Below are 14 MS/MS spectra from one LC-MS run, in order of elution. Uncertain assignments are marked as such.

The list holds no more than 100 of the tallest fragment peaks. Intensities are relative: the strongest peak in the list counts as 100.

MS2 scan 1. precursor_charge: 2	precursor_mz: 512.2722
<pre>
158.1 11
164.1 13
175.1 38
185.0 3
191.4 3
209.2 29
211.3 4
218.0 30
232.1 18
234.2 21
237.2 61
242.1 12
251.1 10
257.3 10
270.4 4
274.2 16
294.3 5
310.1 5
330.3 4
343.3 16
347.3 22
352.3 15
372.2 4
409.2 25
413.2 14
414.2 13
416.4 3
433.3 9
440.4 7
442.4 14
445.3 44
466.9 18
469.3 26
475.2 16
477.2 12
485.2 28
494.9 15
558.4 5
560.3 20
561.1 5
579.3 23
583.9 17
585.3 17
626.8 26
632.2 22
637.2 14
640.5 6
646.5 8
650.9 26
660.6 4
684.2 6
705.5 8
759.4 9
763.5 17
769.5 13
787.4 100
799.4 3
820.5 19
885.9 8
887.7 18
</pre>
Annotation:
m/z 158.1: y1-NH3
m/z 175.1: y1
m/z 209.2: a2
m/z 237.2: b2
m/z 330.3: y6++
m/z 347.3: b3-H2O
m/z 445.3: y4
m/z 560.3: y5
m/z 579.3: b5
m/z 787.4: y7
Proposed sequence: HVQVDQAAR 0.70
Neutral mass: 1022.530 Da

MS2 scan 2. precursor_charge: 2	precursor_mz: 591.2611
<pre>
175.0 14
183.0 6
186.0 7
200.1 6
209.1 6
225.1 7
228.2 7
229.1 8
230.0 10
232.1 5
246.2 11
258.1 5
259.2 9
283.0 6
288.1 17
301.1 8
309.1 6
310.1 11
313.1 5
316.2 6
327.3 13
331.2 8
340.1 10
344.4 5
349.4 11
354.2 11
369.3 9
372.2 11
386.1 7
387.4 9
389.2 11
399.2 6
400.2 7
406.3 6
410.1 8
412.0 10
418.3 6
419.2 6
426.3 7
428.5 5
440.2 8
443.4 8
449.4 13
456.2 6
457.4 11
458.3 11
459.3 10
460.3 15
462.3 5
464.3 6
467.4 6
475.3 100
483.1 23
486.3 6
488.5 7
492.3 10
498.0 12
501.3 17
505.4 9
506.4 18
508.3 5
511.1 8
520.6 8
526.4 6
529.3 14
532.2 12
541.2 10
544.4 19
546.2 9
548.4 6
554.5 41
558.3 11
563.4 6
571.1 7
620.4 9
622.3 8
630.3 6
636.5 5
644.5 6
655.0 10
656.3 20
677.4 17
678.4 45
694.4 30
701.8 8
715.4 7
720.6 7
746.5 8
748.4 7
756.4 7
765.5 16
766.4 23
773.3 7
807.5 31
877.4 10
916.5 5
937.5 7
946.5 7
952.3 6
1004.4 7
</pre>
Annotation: no ion series assigned
Proposed sequence: unassigned
Neutral mass: 1180.508 Da

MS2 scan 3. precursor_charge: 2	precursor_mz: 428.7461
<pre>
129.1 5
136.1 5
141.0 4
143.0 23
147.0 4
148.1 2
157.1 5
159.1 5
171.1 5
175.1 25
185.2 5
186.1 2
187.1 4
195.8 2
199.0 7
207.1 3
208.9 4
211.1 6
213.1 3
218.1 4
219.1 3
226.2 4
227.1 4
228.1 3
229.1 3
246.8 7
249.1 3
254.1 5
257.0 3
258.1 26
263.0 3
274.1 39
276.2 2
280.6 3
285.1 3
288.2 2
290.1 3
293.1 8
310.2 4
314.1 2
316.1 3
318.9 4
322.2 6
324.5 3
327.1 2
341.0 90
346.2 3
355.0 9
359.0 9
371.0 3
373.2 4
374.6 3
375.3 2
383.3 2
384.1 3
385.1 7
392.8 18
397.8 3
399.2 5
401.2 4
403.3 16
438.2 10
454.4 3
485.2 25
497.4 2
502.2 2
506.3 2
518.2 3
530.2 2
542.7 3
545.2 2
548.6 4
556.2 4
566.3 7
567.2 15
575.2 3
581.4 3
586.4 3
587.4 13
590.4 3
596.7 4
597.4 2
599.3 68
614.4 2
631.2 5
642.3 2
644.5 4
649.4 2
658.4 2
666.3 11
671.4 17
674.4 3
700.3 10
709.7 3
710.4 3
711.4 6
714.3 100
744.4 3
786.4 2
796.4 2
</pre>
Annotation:
m/z 129.1: y1-H2O
m/z 143.0: b2
m/z 147.0: y1
m/z 258.1: b3
m/z 355.0: b4
m/z 373.2: y3
m/z 485.2: y4-NH3
m/z 581.4: y5-H2O
m/z 599.3: y5
m/z 710.4: b7
m/z 714.3: y6
Proposed sequence: AADPEIIK 0.85
Formula: C38H65N9O13
Neutral mass: 855.478 Da

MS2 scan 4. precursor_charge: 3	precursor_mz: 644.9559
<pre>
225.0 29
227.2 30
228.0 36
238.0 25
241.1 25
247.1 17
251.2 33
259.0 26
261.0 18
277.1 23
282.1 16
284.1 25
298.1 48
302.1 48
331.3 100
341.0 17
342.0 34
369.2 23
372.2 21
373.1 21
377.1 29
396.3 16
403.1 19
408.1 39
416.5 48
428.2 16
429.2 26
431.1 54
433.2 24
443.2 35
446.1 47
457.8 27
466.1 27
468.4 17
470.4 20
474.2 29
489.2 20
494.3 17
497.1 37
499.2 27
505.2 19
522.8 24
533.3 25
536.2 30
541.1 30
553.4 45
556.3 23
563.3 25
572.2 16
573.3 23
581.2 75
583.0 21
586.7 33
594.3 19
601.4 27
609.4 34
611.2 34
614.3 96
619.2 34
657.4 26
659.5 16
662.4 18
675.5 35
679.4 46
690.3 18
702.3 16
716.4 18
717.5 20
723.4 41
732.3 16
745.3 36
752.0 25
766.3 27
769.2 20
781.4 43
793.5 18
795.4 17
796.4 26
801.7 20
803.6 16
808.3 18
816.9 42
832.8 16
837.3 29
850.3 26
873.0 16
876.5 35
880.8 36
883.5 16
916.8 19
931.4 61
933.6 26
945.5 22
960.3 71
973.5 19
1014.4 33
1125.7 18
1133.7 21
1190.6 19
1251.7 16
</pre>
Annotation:
m/z 284.1: b3-H2O
m/z 302.1: b3
m/z 416.5: y10+++
m/z 431.1: b4
m/z 522.8: y8++
m/z 563.3: y4
m/z 573.3: y9++
m/z 723.4: y12++
m/z 880.8: y15++
m/z 931.4: y7
Proposed sequence: TAEEGAQTTLHC[Carbamidomethyl]AMC[Carbamidomethyl]PR 0.70
Neutral mass: 1931.846 Da

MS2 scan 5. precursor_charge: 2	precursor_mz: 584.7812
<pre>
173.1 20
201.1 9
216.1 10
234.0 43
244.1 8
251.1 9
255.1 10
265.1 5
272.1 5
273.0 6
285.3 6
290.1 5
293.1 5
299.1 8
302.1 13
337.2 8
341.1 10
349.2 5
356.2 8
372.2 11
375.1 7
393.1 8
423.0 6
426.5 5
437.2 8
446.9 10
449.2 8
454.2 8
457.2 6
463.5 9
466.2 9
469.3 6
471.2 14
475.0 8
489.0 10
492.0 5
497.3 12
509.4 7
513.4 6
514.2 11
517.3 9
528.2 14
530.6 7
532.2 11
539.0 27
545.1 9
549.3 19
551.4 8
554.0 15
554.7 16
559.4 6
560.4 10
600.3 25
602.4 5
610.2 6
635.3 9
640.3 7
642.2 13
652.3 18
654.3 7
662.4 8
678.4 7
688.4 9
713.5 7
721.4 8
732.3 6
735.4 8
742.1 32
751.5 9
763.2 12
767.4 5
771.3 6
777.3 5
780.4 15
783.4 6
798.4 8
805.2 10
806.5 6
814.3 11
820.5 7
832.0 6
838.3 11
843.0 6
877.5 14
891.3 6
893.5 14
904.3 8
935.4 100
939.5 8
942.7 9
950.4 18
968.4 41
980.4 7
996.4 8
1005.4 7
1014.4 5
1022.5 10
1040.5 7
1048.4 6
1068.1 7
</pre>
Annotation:
m/z 201.1: b2-H2O
m/z 272.1: y2-H2O
m/z 290.1: y2
m/z 437.2: y3
m/z 517.3: b5
m/z 551.4: y4
m/z 600.3: b6-H2O
m/z 635.3: y5-NH3
m/z 652.3: y5
m/z 732.3: b7
m/z 780.4: y6
m/z 893.5: y7
m/z 950.4: y8
Proposed sequence: MSGLQTNFDR 0.90
Formula: C48H77N15O17S
Neutral mass: 1167.548 Da

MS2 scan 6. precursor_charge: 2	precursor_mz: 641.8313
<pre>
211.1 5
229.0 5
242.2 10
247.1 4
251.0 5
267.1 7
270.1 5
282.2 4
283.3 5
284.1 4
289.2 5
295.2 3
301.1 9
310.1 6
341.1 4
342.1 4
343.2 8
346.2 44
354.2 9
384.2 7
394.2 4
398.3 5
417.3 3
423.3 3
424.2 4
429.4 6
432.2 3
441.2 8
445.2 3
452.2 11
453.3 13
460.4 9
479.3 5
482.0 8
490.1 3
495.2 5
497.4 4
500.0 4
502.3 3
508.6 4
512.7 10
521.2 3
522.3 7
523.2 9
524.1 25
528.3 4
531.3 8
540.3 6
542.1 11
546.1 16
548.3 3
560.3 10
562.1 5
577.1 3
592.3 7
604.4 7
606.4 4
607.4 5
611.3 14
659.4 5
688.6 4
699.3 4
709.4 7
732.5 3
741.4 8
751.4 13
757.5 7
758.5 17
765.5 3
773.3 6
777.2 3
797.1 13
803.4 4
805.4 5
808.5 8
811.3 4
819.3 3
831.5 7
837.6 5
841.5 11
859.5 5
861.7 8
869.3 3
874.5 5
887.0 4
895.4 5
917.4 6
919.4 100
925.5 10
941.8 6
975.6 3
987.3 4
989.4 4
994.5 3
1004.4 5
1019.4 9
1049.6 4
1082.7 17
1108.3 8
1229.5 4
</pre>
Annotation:
m/z 289.2: y2
m/z 346.2: b3-H2O
m/z 452.2: y3
m/z 460.4: y8++
m/z 523.2: y4
m/z 751.4: y6
m/z 803.4: a8
m/z 805.4: y7-NH3
m/z 919.4: y8
m/z 994.5: b9
m/z 1082.7: y9
Proposed sequence: VTYPALDAYNR 0.90
Formula: C58H87N15O18
Neutral mass: 1281.648 Da

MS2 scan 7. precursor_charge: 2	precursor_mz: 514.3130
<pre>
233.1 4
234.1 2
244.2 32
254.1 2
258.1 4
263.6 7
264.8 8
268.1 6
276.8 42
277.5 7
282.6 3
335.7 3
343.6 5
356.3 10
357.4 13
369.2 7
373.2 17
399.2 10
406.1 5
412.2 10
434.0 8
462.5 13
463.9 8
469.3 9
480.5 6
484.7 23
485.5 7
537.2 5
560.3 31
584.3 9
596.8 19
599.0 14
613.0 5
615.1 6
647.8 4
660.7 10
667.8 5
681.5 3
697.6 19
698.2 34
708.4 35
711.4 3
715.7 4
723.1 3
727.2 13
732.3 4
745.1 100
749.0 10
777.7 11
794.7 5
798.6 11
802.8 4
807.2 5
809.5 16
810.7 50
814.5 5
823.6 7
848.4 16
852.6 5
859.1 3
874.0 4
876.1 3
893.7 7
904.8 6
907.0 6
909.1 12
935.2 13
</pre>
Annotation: no ion series assigned
Proposed sequence: not identified
Neutral mass: 1026.611 Da

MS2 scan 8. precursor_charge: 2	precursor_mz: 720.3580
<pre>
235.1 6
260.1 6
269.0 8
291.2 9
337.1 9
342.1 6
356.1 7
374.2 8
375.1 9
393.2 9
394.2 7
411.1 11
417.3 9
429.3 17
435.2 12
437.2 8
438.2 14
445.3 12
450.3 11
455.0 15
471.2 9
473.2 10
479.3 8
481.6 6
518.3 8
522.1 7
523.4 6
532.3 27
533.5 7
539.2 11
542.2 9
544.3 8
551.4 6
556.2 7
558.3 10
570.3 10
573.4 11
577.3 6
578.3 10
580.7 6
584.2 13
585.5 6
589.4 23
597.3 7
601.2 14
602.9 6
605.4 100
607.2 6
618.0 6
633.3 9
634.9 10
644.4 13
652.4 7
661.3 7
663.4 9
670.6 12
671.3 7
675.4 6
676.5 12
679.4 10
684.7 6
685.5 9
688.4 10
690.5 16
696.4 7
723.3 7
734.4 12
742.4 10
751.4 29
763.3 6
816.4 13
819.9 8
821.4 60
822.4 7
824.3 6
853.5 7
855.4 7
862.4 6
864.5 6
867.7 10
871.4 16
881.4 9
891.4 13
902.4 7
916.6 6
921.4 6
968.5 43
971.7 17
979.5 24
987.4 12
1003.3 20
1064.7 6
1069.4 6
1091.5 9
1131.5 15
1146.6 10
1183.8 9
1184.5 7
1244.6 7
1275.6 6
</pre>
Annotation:
m/z 291.2: y3
m/z 532.3: y5
m/z 533.5: y5 isotope
m/z 601.2: b5-H2O
m/z 663.4: y6
m/z 688.4: b6-H2O
m/z 734.4: y7
m/z 821.4: y8
m/z 822.4: y8 isotope
m/z 891.4: b8-NH3
m/z 968.5: y9
m/z 1003.3: b9-H2O
m/z 1069.4: y10
m/z 1131.5: b10-H2O
m/z 1183.8: y11
m/z 1275.6: b12-H2O
Proposed sequence: QQNTFSAMLQSGK 0.95
Formula: C60H98N18O21S
Neutral mass: 1438.701 Da

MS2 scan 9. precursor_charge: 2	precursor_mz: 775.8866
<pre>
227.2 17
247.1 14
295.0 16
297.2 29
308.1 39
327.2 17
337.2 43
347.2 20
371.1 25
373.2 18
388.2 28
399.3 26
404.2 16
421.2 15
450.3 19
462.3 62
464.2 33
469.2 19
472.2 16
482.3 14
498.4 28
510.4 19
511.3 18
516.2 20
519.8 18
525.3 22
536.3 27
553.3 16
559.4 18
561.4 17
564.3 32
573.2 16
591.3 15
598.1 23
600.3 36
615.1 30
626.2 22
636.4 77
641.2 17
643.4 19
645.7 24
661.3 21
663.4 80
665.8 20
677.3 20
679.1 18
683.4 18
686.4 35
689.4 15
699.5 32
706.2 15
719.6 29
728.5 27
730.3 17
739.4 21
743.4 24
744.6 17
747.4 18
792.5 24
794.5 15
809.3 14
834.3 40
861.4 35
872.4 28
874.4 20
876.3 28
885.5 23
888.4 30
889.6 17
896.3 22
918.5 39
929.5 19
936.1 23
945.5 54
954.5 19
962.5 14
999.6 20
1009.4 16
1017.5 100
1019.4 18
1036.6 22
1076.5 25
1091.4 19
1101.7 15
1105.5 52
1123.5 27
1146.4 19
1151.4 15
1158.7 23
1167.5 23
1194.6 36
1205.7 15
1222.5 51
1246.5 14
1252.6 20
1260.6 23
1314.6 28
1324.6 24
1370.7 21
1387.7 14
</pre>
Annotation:
m/z 227.2: b2
m/z 371.1: b4
m/z 462.3: y4
m/z 516.2: b5-H2O
m/z 591.3: y5
m/z 663.4: b6
m/z 719.6: y13++
m/z 792.5: b7
m/z 888.4: y8
m/z 1017.5: y9
m/z 1324.6: y12
Proposed sequence: LLSGYEEPAEVGMR 0.85
Formula: C67H107N17O23S
Neutral mass: 1549.759 Da

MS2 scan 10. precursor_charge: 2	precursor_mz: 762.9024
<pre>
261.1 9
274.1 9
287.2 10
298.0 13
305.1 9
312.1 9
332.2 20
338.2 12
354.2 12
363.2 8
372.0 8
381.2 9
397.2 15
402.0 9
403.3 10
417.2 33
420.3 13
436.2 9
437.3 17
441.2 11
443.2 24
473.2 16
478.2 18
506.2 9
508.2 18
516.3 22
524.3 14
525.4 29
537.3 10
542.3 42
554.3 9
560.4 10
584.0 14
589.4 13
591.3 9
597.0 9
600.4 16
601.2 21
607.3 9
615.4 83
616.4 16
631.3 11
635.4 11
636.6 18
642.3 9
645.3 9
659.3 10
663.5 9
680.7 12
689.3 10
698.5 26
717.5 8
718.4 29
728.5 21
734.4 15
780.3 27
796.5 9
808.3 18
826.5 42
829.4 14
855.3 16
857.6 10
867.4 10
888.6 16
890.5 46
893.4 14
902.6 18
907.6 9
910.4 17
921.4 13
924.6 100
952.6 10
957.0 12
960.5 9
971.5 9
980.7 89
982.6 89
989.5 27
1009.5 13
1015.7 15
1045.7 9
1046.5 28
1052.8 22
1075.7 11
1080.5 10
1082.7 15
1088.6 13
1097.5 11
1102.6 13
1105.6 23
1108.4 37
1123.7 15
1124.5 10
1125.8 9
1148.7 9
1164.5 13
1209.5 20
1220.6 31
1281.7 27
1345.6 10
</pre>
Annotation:
m/z 417.2: y3
m/z 473.2: b4
m/z 516.3: y4
m/z 601.2: b5
m/z 615.4: y5
m/z 616.4: y5 isotope
m/z 728.5: y6
m/z 780.3: b7-NH3
m/z 893.4: b8-NH3
m/z 910.4: b8
m/z 924.6: y8
m/z 1009.5: b9
m/z 1052.8: y9
m/z 1108.4: b10
Proposed sequence: [Acetyl]-MNGQQPVIVVNQR 0.90
Formula: C64H109N21O20S
Neutral mass: 1523.790 Da

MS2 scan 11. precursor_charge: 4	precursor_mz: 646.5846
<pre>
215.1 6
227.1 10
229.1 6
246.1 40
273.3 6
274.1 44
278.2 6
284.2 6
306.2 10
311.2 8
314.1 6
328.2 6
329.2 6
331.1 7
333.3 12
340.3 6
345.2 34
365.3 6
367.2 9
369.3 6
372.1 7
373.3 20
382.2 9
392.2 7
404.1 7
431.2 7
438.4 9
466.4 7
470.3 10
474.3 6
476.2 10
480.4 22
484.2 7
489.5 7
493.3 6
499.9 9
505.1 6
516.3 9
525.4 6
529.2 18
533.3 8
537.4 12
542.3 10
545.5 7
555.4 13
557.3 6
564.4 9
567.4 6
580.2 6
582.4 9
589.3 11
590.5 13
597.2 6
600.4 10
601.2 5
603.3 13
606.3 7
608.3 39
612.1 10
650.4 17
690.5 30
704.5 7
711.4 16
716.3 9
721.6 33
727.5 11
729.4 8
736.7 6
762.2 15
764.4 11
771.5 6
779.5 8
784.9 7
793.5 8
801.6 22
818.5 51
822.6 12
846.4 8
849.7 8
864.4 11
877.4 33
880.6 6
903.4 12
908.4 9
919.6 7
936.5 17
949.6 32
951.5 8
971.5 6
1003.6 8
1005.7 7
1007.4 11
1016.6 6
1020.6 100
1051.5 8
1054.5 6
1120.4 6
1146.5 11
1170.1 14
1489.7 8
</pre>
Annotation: no ion series assigned
Proposed sequence: none found
Neutral mass: 2582.309 Da

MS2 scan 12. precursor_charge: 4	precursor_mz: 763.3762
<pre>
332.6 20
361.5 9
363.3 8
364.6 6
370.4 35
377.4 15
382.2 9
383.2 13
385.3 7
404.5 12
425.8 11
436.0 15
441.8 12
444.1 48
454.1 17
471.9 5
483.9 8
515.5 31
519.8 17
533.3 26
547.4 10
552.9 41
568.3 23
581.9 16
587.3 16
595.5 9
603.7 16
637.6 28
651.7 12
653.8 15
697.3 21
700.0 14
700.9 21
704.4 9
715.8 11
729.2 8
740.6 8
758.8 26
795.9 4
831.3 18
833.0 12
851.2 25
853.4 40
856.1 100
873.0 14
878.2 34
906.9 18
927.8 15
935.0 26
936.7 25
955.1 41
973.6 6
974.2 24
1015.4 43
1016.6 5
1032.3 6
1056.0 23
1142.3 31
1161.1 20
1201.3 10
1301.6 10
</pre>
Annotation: no ion series assigned
Proposed sequence: no peptide assigned
Neutral mass: 3049.476 Da

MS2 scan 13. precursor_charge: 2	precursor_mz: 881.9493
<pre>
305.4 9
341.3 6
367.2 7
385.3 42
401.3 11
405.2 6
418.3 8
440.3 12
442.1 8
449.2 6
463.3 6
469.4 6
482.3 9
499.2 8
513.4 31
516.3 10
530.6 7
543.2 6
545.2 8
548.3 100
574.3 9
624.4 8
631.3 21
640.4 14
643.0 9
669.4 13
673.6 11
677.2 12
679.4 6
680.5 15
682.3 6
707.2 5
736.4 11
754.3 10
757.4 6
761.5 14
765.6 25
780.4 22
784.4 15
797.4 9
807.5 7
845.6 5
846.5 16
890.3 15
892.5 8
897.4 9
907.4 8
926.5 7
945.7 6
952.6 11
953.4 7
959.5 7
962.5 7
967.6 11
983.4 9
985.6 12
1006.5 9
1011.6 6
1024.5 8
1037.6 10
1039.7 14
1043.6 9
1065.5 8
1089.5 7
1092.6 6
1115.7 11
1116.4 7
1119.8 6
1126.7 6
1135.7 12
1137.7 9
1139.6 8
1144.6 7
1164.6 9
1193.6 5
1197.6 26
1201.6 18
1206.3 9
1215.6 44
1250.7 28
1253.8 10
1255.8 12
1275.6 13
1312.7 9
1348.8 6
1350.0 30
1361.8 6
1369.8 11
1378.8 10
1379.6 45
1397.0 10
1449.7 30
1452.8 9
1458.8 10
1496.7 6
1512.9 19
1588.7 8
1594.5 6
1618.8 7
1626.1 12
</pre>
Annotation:
m/z 385.3: y3
m/z 548.3: y4
m/z 679.4: y5
m/z 780.4: y6
m/z 892.5: y7-NH3
m/z 983.4: b8
m/z 1197.6: b10-H2O
m/z 1201.6: y9
m/z 1215.6: b10
m/z 1449.7: y11
m/z 1588.7: b13
Proposed sequence: SLITFYEETMYPIR 0.95
Formula: C82H123N17O24S
Neutral mass: 1761.884 Da

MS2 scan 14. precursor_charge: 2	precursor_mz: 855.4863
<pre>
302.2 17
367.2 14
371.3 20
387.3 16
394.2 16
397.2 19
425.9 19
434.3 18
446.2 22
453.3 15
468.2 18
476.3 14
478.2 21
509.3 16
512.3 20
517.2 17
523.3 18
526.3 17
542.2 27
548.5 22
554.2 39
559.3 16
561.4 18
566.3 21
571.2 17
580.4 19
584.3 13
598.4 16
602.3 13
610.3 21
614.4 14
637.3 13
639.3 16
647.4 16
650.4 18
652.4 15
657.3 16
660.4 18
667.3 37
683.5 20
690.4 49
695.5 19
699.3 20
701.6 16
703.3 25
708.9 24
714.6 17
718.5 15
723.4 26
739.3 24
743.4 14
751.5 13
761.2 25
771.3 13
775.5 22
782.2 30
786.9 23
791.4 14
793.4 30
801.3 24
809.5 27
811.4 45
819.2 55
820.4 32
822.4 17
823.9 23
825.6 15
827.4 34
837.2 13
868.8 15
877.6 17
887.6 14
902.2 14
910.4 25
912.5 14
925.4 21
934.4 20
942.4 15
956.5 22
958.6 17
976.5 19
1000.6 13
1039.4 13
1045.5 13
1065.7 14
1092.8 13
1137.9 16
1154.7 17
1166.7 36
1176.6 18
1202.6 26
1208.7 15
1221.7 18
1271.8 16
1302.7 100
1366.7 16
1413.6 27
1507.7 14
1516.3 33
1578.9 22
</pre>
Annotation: no ion series assigned
Proposed sequence: not identified
Neutral mass: 1708.958 Da

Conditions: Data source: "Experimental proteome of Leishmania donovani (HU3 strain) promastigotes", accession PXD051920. The biological material was derived from Leishmania donovani. Peptides were generated by digestion with trypsin. MS used: LTQ Orbitrap Velos. Expect fragment mass errors of up to 0.5 m/z.